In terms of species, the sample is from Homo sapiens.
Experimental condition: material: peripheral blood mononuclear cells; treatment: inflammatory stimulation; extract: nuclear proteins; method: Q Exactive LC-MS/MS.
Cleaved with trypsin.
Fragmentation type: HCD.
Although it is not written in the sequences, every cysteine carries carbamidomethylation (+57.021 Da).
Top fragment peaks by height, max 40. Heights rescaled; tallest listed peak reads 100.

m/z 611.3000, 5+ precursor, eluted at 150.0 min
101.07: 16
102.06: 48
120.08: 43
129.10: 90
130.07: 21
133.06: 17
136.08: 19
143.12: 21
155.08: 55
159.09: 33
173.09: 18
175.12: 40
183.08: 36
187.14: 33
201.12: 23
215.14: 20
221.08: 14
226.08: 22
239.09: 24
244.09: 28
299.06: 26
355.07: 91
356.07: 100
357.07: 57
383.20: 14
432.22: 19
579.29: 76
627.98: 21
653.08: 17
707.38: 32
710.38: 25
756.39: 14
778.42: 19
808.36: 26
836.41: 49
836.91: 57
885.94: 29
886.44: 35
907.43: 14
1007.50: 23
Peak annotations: y1 +R (175.12), y3 +QE (432.22), y4 +F (579.29), y5 +K (707.38), y6 +A (778.42), y11^2 (756.39), y12^2 +C (836.41), y13^2 +V (885.94), b2-18 (183.08), b7-18 (808.36), b8-18 (907.43), a1 (102.06), a2 (173.09), internal-PRE (383.20), internal-PREVLD (710.38), imm. Q (101.07), imm. F (120.08), imm. Y (136.08), imm. W (159.09), y12^2 13C (836.91), y13^2 13C (886.44)
Proposed peptide: EAENPREVLDQVCYRVEWAKFQER picked at isotope +1 0.85
Share of listed intensity explained: 49%
Bonds covered: 8 of 23
From protein: Splicing factor 3A subunit 1 (SF3A1, Q15459)
Position in protein: 232-255
Taxon: Homo sapiens
Neutral mass: 3051.464 Da (M+1 peak)